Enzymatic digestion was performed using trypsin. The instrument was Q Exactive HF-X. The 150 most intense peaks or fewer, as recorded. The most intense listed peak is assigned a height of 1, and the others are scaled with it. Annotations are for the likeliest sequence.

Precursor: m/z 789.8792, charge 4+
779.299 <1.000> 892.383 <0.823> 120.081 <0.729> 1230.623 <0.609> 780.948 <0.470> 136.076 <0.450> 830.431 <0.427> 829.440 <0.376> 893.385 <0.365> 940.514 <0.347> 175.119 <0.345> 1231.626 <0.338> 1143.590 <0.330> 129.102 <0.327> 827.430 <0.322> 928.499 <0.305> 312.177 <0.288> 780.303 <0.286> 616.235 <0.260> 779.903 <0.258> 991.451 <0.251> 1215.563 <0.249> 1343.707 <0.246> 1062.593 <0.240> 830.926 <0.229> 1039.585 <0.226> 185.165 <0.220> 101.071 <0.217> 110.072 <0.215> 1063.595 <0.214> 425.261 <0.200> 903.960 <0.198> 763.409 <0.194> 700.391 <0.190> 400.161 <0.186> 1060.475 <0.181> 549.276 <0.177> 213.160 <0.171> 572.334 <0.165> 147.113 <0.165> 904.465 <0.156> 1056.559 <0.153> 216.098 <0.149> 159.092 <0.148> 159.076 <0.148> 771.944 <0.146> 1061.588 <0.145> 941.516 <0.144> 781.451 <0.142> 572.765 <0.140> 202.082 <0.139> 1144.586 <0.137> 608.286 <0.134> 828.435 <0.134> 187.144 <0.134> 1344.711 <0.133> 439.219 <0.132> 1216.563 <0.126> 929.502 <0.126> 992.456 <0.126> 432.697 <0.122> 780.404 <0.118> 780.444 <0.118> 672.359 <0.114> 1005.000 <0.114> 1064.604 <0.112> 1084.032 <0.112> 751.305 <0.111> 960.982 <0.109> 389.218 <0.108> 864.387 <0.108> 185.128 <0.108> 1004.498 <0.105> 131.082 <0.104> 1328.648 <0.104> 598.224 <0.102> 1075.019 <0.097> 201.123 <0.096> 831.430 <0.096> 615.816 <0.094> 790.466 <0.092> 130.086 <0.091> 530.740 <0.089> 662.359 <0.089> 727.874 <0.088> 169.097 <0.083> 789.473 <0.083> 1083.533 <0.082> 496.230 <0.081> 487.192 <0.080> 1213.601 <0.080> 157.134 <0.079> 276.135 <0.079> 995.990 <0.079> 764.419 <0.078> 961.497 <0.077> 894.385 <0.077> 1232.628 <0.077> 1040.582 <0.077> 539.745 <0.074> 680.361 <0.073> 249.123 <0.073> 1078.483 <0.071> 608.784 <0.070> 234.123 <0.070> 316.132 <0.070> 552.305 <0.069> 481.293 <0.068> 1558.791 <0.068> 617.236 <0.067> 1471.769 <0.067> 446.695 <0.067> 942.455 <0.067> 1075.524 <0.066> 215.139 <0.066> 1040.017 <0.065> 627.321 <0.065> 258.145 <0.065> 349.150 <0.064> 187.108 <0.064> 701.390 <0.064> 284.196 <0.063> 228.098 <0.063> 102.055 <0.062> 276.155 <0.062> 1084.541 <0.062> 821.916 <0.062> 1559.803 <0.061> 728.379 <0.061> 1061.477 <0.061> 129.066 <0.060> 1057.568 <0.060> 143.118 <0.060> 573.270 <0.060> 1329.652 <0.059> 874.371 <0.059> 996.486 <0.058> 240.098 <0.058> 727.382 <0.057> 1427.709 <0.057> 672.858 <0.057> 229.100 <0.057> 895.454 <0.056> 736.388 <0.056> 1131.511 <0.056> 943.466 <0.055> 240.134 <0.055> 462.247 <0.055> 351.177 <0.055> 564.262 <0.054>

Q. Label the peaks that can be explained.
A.
| m/z | ion |
|---|---|
| 175.119 | y1 |
| 312.177 | y2 |
| 425.261 | y3 |
| 572.334 | y4 |
| 700.391 | y5 |
| 928.499 | y7 |
| 1056.559 | y8 |
| 1143.590 | y9 |
| 1230.623 | y10 |
| 615.816 | y10++ |
| 1343.707 | y11 |
| 672.359 | y11++ |
| 1471.769 | y12 |
| 736.388 | y12++ |
| 1558.791 | y13 |
| 779.903 | y13++ |
| 830.431 | y14++ |
| 903.960 | y15++ |
| 960.982 | y16++ |
| 1004.498 | y17++ |
| 1040.017 | y18++ |
| 1083.533 | y19++ |
| 400.161 | b3 |
| 487.192 | b4 |
| 616.235 | b5 |
| 779.299 | b6 |
| 892.383 | b7 |
| 446.695 | b7++ |
| 991.451 | b8 |
| 496.230 | b8++ |
| 1078.483 | b9 |
| 539.745 | b9++ |
| 1213.601 | y10-NH3 |
| 727.382 | y12-H2O++ |
| 727.874 | y12-NH3++ |
| 821.916 | y14-NH3++ |
| 895.454 | y15-NH3++ |
| 995.990 | y17-NH3++ |
| 1075.019 | y19-NH3++ |
| 598.224 | b5-H2O |
| 874.371 | b7-H2O |
| 1060.475 | b9-H2O |
| 530.740 | b9-H2O++ |
| 1131.511 | b10-H2O |
| 751.305 | a6 |
| 864.387 | a7 |
| 131.082 | int SA-CO |
| 159.076 | int SA |
| 169.097 | int VS-H2O |
| 185.165 | int IV-CO |
| 187.108 | int VS |
| 201.123 | int LS |
| 202.082 | int SN |
| 213.160 | int IV |
| 216.098 | int SQ |
| 240.134 | int VSA-H2O |
| 249.123 | int FT |
| 258.145 | int VSA |
| 276.135 | int QF |
| 349.150 | int SNF |
| 389.218 | int QFL |
| 101.071 | imm Q |
| 102.055 | imm E |
| 110.072 | imm H |
| 120.081 | imm F |
| 136.076 | imm Y |
| 617.236 | b5 13C |
| 672.858 | y11++ 13C |
| 701.390 | y5 13C |
| 728.379 | y12-NH3++ 13C |
| 780.303 | b6 13C |
| 780.404 | y13++ 13C |
| 830.926 | y14++ 13C |
| 831.430 | y14++ 13C2 |
| 893.385 | b7 13C |
| 894.385 | b7 13C2 |
| 904.465 | y15++ 13C |
| 929.502 | y7 13C |
| 992.456 | b8 13C |
| 996.486 | y17-NH3++ 13C |
| 1005.000 | y17++ 13C |
| 1057.568 | y8 13C |
| 1061.477 | b9-H2O 13C |
| 1075.524 | y19-NH3++ 13C |
| 1084.032 | y19++ 13C |
| 1084.541 | y19++ 13C2 |
| 1144.586 | y9 13C |
| 1231.626 | y10 13C |
| 1232.628 | y10 13C2 |
| 1344.711 | y11 13C |
| 1559.803 | y13 13C |

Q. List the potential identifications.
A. DFHSEYIVSASNFTSQLSSQVEQFLHR (prob. 0.99)

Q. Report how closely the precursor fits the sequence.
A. The calculated value is m/z 789.8810, and the resulting error is -2.3 ppm.

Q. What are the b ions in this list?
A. b3, b4, b5, b6, b7, b8 and b9.

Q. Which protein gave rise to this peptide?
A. Apolipoprotein B-100 (APOB, P04114, Homo sapiens), residues 4420 to 4446.

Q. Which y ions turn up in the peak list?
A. y1, y2, y3, y4, y5, y7, y8, y9, y10, y11, y12, y13, y14, y15, y16, y17, y18 and y19.